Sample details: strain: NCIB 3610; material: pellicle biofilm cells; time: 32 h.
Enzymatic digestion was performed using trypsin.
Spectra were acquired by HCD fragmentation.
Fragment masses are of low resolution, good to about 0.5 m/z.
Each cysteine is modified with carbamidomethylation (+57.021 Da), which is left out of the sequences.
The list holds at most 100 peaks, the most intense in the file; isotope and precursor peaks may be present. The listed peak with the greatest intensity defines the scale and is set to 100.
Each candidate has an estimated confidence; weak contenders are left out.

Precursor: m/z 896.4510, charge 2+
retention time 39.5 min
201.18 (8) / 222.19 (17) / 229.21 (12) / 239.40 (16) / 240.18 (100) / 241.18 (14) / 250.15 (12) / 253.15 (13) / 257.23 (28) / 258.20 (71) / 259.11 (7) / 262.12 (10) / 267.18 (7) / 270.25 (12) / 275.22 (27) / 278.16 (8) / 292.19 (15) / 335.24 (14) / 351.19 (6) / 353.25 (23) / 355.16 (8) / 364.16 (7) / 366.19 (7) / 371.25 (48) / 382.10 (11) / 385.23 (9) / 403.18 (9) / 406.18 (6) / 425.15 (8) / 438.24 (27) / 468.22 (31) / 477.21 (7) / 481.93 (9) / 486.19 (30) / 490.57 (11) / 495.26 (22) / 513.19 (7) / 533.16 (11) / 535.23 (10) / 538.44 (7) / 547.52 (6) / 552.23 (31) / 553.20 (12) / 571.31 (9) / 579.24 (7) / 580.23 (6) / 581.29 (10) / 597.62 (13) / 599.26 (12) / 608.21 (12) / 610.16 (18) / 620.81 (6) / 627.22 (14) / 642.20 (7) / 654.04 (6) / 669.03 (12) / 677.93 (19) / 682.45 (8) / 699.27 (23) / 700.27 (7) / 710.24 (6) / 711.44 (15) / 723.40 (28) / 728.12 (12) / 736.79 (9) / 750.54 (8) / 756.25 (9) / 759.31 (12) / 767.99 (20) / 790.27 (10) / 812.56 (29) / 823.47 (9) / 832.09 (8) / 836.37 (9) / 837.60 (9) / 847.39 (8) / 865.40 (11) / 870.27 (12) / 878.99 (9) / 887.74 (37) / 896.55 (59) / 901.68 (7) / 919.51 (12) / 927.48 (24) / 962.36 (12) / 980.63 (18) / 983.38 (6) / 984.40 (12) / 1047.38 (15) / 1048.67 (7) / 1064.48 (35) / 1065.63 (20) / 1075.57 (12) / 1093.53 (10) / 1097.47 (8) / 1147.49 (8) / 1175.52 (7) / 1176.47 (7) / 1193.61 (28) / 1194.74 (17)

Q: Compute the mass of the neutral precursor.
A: 1790.887 Da, which is the difference m/z − 1.00728 multiplied by 2.

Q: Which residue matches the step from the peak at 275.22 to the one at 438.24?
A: Observed difference: 163.02. Matching residue: tyrosine (Y). Residue mass: 163.06.

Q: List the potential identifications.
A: EKIDIEHDLFNYQK
P(correct): 99%

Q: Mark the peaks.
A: 240.18: b2-H2O, 257.23: y2-H2O, 258.20: b2, 275.22: y2, 353.25: b3-H2O, 371.25: b3, 438.24: y3, 468.22: b4-H2O, 486.19: b4, 535.23: y4-NH3, 552.23: y4, 553.20: y4 isotope, 571.31: a5, 581.29: b5-H2O, 599.26: b5, 620.81: b10++, 654.04: y10++, 699.27: y5, 700.27: y5 isotope, 710.24: b6-H2O, 711.44: b6-NH3 or y11++, 767.99: y12++, 812.56: y6, 832.09: y13++, 847.39: b7-H2O, 865.40: b7, 887.74: p-H2O++, 927.48: y7, 980.63: b8, 1064.48: y8, 1065.63: y8 isotope, 1075.57: b9-H2O, 1093.53: b9, 1175.52: y9-H2O, 1193.61: y9, 1194.74: y9 isotope

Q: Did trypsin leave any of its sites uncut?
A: 1, namely after K2.